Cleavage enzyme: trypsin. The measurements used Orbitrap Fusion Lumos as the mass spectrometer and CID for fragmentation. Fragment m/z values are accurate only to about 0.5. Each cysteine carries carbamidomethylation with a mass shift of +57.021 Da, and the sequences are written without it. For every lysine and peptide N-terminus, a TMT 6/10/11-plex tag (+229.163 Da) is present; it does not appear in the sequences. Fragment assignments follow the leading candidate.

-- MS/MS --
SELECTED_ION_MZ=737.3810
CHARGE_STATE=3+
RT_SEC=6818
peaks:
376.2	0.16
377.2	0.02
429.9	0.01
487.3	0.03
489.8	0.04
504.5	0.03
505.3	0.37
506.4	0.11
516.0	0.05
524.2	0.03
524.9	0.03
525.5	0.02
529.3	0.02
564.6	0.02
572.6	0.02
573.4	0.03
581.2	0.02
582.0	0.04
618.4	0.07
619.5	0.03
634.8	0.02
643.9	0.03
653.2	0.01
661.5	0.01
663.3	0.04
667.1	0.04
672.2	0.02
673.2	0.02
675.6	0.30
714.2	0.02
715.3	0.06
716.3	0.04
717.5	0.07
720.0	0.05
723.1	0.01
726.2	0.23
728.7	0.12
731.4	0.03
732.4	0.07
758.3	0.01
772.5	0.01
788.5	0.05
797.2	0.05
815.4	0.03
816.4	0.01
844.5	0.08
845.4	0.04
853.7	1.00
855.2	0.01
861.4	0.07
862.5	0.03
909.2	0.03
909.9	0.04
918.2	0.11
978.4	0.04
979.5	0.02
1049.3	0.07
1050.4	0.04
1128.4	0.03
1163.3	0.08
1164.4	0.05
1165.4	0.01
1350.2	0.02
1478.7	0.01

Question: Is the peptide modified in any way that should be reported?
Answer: None to report.

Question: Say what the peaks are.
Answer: 853.7 is b12++ | 505.3 is y2+ | 675.6 is b9++ | 376.2 is y1+ | 506.4 is y2+ 13C | 918.2 is b13++ | 861.4 is y5+ | 1049.3 is b7+ | 618.4 is y3+ | 732.4 is y4+ | 715.3 is y4-NH3+ | 1050.4 is b7+ 13C | 716.3 is y4-NH3+ 13C | 978.4 is b6+ | 862.5 is y5+ 13C | 524.2 is y6++ | 815.4 is b5+ | 487.3 is y2-H2O+ | 619.5 is y3+ 13C | 979.5 is b6+ 13C | 377.2 is y1+ 13C | 529.3 is b2+ | 816.4 is b5+ 13C | 1478.7 is b10+

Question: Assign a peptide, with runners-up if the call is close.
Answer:
1) WLGDNYANWENLEK | 0.99

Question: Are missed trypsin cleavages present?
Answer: No missed sites.

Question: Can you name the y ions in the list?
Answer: y1, y2, y3, y4, y5 and y6.

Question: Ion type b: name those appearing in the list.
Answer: b2, b5, b6, b7, b9, b10, b12 and b13.

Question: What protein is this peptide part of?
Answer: Sucrase-isomaltase, intestinal (Sis, F8VQM5), residues 1488 to 1501.